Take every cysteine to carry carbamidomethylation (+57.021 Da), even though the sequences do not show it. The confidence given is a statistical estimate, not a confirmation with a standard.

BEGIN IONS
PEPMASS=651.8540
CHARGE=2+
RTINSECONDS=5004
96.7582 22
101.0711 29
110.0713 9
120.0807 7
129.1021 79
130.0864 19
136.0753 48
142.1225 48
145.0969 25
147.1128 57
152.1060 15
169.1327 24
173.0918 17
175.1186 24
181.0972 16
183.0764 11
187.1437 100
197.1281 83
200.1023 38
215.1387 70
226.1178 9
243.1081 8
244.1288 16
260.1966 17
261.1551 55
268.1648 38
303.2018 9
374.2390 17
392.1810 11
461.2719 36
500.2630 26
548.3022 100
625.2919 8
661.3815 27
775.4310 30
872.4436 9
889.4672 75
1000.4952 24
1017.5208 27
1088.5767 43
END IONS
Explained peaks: 147.1128 [y1], 261.1551 [y2], 374.2390 [y3], 461.2719 [y4], 548.3022 [y5], 661.3815 [y6], 775.4310 [y7], 889.4672 [y8], 1017.5208 [y9], 1088.5767 [y10], 215.1387 [b2], 129.1021 [y1-18], 130.0864 [y1-17], 244.1288 [y2-17], 872.4436 [y8-17], 1000.4952 [y9-17], 500.2630 [y9-18(2+)], 197.1281 [b2-18], 268.1648 [b3-18], 625.2919 [b6-17], 187.1437 [a2], 145.0969 [int. TA-28], 173.0918 [int. TA], 200.1023 [int. AQ], 243.1081 [int. QN], 101.0711 [imm(Q)]
Likeliest peptide: LTAQNNISSLNK
Reliability: near certain
Competing matches: none
Modified residues: none
Calculated mass: 1301.6939 Da
Share of listed intensity explained: 80%
Bond coverage: 10 of 11
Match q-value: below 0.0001
From protein: G-protein-signaling modulator 2 (TRIADDRAFT_21483, B3RND5)
Residues whose order the peaks leave open: L1-T2

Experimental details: In terms of species, the sample is from Trichoplax sp. H2. Experimental condition: material: whole animals. Cleaved with trypsin. Mass spectrometer Q Exactive, fragmentation HCD.